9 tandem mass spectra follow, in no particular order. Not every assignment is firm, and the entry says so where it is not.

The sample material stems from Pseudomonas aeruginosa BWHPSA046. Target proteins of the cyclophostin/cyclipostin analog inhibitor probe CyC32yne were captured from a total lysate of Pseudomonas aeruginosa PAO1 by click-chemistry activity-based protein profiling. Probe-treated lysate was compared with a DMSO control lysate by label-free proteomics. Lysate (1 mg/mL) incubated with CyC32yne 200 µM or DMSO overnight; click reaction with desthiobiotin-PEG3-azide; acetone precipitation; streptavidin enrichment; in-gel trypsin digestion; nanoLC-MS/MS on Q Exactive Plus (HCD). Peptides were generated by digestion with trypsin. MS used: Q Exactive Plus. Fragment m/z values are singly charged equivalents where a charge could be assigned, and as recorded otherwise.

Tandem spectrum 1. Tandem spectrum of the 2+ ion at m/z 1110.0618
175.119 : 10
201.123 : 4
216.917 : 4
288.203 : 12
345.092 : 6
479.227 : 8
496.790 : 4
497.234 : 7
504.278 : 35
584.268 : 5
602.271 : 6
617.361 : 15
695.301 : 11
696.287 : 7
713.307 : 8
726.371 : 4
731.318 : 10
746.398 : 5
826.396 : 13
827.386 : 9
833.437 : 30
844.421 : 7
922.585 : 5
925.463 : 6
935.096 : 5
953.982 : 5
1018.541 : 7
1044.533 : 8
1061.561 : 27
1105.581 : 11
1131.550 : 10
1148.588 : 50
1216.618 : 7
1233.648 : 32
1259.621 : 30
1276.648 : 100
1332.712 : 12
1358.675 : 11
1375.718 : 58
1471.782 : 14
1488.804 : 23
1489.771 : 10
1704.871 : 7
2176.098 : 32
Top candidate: EVATNSELVQSGK(+43.01)SEISELR
Est. probability: 0.90
Molecular formula: C91H155N27O37 | Calculated monoisotopic mass: 2218.1077 Da | Explained intensity: 74% | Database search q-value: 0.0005 | Neutral mass: 2218.109 Da
Matched peaks:
  175.12 y1
  201.12 a2
  288.20 y2
  497.23 b5-H2O
  504.28 y4
  584.27 b6-H2O
  602.27 b6
  617.36 y5
  713.31 b7-H2O
  731.32 b7
  746.40 y6
  826.40 b8-H2O
  827.39 b8-NH3
  833.44 y7
  925.46 b9-H2O
  1044.53 y9-NH3
  1061.56 y9
  1131.55 y10-NH3
  1148.59 y10
  1259.62 y11-NH3
  1276.65 y11
  1358.68 y12-NH3
  1375.72 y12
  1471.78 y13-NH3
  1488.80 y13
  1704.87 y15

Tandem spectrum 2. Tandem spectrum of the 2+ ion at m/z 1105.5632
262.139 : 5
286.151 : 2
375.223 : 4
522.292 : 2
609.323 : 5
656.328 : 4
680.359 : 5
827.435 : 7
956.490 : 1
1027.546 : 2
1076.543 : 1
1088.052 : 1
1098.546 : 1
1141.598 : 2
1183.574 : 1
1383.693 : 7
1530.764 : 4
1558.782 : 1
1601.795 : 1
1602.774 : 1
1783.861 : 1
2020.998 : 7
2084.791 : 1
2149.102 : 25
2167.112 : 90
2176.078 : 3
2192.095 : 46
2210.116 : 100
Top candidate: EREQIK(+43.01)SLNNQFASFIDK
Est. probability: 0.85
Next best: none of these (0.15)
Molecular formula: C96H152N28O32 | Calculated monoisotopic mass: 2209.1127 Da | Explained intensity: 46% | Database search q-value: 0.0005 | Neutral mass: 2209.112 Da
Matched peaks:
  262.14 y2
  286.15 b2
  375.22 y3
  522.29 y4
  609.32 y5
  656.33 b5
  680.36 y6
  827.44 b6
  1027.55 b8
  1141.60 b9
  1183.57 y10
  1383.69 b11
  1530.76 b12
  1601.80 b13
  2210.12 precursor

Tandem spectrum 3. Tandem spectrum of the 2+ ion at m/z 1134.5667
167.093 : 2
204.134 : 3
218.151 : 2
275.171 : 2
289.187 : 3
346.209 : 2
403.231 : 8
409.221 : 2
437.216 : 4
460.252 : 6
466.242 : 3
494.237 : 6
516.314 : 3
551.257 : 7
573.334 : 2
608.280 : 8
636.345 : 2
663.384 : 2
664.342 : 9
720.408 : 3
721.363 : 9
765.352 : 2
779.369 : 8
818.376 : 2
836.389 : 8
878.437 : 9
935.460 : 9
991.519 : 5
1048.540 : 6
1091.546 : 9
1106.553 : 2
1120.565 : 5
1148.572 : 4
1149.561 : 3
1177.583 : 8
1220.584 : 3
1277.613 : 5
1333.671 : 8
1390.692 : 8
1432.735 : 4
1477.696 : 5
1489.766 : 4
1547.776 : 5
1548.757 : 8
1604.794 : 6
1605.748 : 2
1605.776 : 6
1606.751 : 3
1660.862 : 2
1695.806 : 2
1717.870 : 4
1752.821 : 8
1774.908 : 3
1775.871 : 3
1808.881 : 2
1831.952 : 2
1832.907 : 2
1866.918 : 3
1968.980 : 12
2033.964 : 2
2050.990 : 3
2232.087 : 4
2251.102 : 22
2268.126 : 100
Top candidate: LGEHNIDVLEGNE(+57.02)QFINAAK
Est. probability: 0.65
Next best: LGEH(+57.02)NIDVLEGNEQFINAAK (0.10); none of these (0.25)
Neutral mass: 2267.119 Da
Matched peaks for the first candidate:
  218.15 y2
  289.19 y3
  403.23 y4
  409.22 a4
  437.22 b4
  494.24 EHNI internal
  516.31 y5
  551.26 b5
  636.35 a6
  663.38 y6
  664.34 b6
  779.37 b7
  878.44 b8
  991.52 b9
  1091.55 y9
  1120.57 b10
  1148.57 y10
  1177.58 b11
  1277.61 y11
  1390.69 y12
  1477.70 b13
  1489.77 y13
  1604.79 y14
  1605.75 b14
  1606.75 b14+i
  1717.87 y15
  1752.82 b15
  1968.98 y17
  2033.96 b18-NH3
  2050.99 b18
  2268.13 precursor

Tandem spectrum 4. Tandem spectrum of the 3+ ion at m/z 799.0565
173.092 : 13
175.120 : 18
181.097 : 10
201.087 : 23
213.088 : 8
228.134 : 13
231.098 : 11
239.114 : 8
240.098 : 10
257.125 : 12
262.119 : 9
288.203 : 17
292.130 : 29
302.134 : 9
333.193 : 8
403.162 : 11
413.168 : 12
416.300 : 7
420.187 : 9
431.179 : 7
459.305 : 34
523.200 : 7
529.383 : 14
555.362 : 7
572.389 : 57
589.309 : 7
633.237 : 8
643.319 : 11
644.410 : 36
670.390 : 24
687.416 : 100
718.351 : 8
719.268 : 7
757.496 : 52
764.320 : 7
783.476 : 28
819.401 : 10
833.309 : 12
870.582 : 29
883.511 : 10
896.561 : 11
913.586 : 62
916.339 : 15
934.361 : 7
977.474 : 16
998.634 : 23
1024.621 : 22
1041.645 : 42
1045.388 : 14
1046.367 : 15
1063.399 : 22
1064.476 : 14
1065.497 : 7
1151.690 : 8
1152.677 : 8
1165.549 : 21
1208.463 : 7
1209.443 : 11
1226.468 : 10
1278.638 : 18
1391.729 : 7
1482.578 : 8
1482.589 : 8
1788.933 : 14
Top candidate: AETEC(+57.02)QNTEYQQLLDIK(+43.01)IR
Est. probability: 0.90
Molecular formula: C100H163N29O37S | Calculated monoisotopic mass: 2394.1485 Da | Explained intensity: 62% | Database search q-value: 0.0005 | Neutral mass: 2394.148 Da
Matched peaks:
  173.09 a2
  175.12 y1
  201.09 b2
  213.09 ET-H2O internal
  231.10 ET internal
  257.13 QQ internal
  288.20 y2
  292.13 YQ internal
  302.13 b3
  413.17 b4-H2O
  420.19 YQQ internal
  431.18 b4
  459.31 y3
  555.36 y4-NH3
  572.39 y4
  670.39 y5-NH3
  687.42 y5
  719.27 b6
  783.48 y6-NH3
  833.31 b7
  896.56 y7-NH3
  913.59 y7
  934.36 b8
  1024.62 y8-NH3
  1041.65 y8
  1045.39 b9-H2O
  1046.37 b9-NH3
  1063.40 b9
  1151.69 y9-H2O
  1152.68 y9-NH3
  1208.46 b10-H2O
  1209.44 b10-NH3
  1226.47 b10
  1482.58 b12

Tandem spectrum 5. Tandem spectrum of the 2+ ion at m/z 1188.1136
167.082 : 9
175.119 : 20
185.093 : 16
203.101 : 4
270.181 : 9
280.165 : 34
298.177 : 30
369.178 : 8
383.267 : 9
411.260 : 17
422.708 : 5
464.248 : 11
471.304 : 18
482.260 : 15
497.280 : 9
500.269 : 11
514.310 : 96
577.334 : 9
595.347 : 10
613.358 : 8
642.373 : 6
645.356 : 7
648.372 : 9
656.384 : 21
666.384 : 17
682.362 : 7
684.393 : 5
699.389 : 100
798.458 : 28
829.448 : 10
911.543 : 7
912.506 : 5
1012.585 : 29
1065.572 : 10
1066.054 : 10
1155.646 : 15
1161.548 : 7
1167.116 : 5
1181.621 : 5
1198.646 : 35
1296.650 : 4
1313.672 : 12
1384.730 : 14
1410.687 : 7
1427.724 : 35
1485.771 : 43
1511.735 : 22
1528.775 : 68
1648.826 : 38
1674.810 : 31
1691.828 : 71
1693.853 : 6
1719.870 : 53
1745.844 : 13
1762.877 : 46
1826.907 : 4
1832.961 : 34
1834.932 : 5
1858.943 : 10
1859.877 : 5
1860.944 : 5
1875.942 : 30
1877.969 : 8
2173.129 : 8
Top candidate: TTPSIIAYTNDGETLVGQPAK(+43.01)R
Est. probability: 0.85
Next best: none of these (0.15)
Molecular formula: C102H167N29O36 | Calculated monoisotopic mass: 2374.2129 Da | Explained intensity: 71% | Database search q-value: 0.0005 | Neutral mass: 2374.213 Da
Matched peaks:
  175.12 y1
  185.09 b2-H2O
  203.10 b2
  270.18 LVG internal
  280.17 PSI-H2O internal
  298.18 PSI internal
  369.18 b4-H2O
  411.26 PSII internal
  482.26 b5-H2O
  497.28 y4-NH3
  500.27 b5
  514.31 y4
  595.35 b6-H2O
  613.36 b6
  642.37 y5
  645.36 PSIIAY internal
  666.38 b7-H2O
  682.36 y6-NH3
  684.39 b7
  699.39 y6
  798.46 y7
  829.45 b8-H2O
  911.54 y8
  1012.59 y9
  1181.62 y11-NH3
  1198.65 y11
  1296.65 y12-NH3
  1313.67 y12
  1410.69 y13-NH3
  1427.72 y13
  1511.74 y14-NH3
  1528.78 y14
  1674.81 y15-NH3
  1691.83 y15
  1745.84 y16-NH3
  1762.88 y16
  1858.94 y17-NH3
  1875.94 y17
  2173.13 y20

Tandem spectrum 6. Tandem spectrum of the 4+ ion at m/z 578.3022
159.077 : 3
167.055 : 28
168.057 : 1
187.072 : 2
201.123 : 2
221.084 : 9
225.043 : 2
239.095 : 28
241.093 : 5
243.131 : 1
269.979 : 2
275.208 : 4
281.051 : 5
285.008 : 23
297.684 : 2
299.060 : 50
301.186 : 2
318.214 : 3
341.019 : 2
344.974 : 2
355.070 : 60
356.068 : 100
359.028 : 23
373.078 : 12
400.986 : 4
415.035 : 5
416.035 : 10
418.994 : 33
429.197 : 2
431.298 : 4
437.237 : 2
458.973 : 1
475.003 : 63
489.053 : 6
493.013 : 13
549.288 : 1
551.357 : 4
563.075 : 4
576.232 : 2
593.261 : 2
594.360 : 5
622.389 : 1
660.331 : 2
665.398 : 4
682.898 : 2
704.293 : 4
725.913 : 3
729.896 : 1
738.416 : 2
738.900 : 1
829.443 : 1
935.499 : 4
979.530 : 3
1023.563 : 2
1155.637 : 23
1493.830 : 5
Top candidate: ADLEM(+15.99)QIESLKEELAYLK(+43.01)K
Est. probability: 0.35
Next best: none of these (0.65)
Neutral mass: 2309.180 Da
Matched peaks:
  159.08 a2
  187.07 b2
  297.68 y4²⁺
  301.19 y2-NH3
  318.21 y2
  429.20 b4
  431.30 y3
  576.23 b5
  594.36 y4
  665.40 y5
  682.90 y11²⁺
  704.29 b6
  738.42 y12-H2O²⁺
  738.90 y12-NH3²⁺
  1493.83 y12

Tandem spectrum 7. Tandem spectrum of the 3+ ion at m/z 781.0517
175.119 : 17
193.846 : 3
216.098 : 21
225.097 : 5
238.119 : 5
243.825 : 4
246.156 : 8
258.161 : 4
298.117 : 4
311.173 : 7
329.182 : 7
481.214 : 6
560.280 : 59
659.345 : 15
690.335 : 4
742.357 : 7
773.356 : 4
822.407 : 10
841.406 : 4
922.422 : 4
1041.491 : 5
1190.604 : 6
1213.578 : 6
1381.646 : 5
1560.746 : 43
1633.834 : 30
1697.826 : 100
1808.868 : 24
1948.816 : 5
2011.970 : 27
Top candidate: NTLWQPGTDHAGIATQM(+15.99)VVER via the M+1 peak
Est. probability: 0.90
Molecular formula: C100H158N30O33S | Calculated monoisotopic mass: 2339.1328 Da | Explained intensity: 52% | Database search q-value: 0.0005 | Neutral mass: 2340.133 Da (M+1 peak)
Matched peaks:
  175.12 y1
  216.10 b2
  311.17 b3-H2O
  329.18 b3
  1633.83 y16-CH4SO
  1697.83 y16
  1808.87 y17-NH3
  2011.97 y18

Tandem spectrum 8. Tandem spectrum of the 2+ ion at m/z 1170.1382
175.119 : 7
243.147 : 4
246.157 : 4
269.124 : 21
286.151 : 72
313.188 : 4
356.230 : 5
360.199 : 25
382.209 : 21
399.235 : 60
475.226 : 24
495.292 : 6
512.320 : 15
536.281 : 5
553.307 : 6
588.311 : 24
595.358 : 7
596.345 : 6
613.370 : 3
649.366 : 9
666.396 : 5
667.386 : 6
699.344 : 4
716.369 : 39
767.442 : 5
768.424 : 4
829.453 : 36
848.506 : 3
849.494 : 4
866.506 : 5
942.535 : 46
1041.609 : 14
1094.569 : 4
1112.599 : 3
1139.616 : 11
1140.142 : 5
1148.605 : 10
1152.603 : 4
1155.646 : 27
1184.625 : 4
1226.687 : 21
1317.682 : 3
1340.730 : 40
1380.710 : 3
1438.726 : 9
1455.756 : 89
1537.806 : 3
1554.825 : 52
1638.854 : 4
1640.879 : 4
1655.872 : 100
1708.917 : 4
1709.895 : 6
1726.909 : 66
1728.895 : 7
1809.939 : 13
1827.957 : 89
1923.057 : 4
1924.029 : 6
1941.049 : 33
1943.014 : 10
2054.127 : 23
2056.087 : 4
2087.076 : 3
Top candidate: NK(+43.01)ILTATVDNANVLLQIDNAR
Est. probability: 0.90
Molecular formula: C99H171N31O34 | Calculated monoisotopic mass: 2338.2605 Da | Explained intensity: 90% | Neutral mass: 2338.262 Da
Matched peaks:
  175.12 y1
  246.16 y2
  269.12 b2-NH3
  286.15 b2
  360.20 y3
  382.21 b3-NH3
  399.24 b3
  475.23 y4
  495.29 b4-NH3
  512.32 b4
  588.31 y5
  595.36 b5-H2O
  596.35 b5-NH3
  613.37 b5
  666.40 b6-H2O
  699.34 y6-NH3
  716.37 y6
  767.44 b7-H2O
  768.42 b7-NH3
  829.45 y7
  866.51 b8-H2O
  942.54 y8
  1041.61 y9
  1155.65 y10
  1184.63 b11
  1226.69 y11
  1340.73 y12
  1380.71 b13-NH3
  1438.73 y13-NH3
  1455.76 y13
  1537.81 y14-NH3
  1554.83 y14
  1638.85 y15-NH3
  1655.87 y15
  1709.90 y16-NH3
  1726.91 y16
  1809.94 y17-H2O
  1827.96 y17
  1924.03 y18-NH3
  1941.05 y18
  2054.13 y19

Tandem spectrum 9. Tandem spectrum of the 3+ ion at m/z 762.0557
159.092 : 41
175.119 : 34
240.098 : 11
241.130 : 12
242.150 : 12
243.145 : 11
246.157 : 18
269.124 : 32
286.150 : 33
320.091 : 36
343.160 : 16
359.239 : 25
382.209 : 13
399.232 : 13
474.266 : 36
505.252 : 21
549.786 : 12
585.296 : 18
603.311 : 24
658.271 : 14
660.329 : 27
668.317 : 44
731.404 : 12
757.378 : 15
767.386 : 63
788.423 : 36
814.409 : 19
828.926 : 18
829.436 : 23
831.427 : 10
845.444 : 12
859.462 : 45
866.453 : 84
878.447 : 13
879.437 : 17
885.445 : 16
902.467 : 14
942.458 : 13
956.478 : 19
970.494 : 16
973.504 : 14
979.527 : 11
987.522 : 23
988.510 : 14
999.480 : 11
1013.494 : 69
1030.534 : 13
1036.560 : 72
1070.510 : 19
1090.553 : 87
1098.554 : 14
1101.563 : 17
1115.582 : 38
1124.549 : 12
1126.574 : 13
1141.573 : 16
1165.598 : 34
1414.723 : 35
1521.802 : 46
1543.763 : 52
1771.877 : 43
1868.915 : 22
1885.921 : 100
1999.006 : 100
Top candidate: NKLNDLEDALQQAK(+100.02)EDLAR
Est. probability: 0.90
Molecular formula: C95H158N28O37 | Calculated monoisotopic mass: 2283.1343 Da | Explained intensity: 18% | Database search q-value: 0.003 | Neutral mass: 2283.145 Da
Matched peaks:
  175.12 y1
  243.15 b2
  246.16 y2
  359.24 y3
  474.27 y4
  585.30 b5
  603.31 y5
  814.41 y6-NH3
  831.43 y6
  885.45 y7-NH3
  902.47 y7
  942.46 b8
  1013.49 b9
  1030.53 y8
  1126.57 b10